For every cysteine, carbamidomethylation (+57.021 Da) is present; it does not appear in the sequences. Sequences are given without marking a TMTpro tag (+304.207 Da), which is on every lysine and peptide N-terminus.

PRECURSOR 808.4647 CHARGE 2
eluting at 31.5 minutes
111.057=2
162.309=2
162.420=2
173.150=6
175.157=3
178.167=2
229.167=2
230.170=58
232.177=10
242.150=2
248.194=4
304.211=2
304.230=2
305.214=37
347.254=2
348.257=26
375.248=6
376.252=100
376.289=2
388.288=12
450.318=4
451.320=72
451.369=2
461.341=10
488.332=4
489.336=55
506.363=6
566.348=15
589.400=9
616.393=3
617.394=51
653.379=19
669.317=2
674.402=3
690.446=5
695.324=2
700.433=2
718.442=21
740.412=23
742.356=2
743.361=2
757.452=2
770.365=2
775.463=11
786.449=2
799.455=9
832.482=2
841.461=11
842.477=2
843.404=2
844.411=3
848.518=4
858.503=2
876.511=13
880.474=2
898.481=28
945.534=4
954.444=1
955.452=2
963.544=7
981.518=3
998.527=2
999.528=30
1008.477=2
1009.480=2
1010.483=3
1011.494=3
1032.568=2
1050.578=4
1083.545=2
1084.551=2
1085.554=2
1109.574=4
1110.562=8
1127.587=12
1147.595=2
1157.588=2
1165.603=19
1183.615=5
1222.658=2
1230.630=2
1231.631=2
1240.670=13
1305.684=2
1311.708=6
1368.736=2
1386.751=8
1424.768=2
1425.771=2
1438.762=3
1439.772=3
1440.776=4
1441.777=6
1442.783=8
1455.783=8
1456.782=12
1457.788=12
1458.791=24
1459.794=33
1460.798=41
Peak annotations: 376.252 = b1, 451.320 = y1, 489.336 = b2, 617.394 = b3, 305.214 = cleaved tag, 999.528 = y7, 898.481 = y6, 348.257 = a1, 740.412 = y4, 718.442 = b4, 653.379 = y3, 1165.603 = b9, 566.348 = y2, 876.511 = b6, 1240.670 = y9, 1127.587 = y8, 775.463 = b5, 841.461 = y5, 461.341 = a2, 589.400 = a3, 799.455 = precursor-H2O 2+, 1110.562 = y8-NH3, 963.544 = b7, 690.446 = a4, 848.518 = a6, 1050.578 = b8, 1109.574 = y8-H2O, 945.534 = b7-H2O, 981.518 = y7-H2O, 1032.568 = b8-H2O, 880.474 = y6-H2O, 1147.595 = b9-H2O, 700.433 = b4-H2O, 242.150 = internal LQ, 757.452 = b5-H2O, 858.503 = b6-H2O, 1222.658 = y9-H2O
Top candidate: ALQTGTSSDK, probability 99%
Mods: only the fixed ones
Precursor mass error: +4.6 ppm
Cleavages seen: 9 of 9
Neutral mass: 1614.915 Da
Termini: one end was not made by the enzyme
Stretches of unproven order: none

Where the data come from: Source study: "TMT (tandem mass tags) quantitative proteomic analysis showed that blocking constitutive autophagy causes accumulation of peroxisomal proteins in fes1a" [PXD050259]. The specimen is from Arabidopsis thaliana. The sample: material: seedlings; medium: MS solid medium. Proteins were subjected to digestion with trypsin. Recorded with HCD fragmentation (instrument: Q Exactive HF).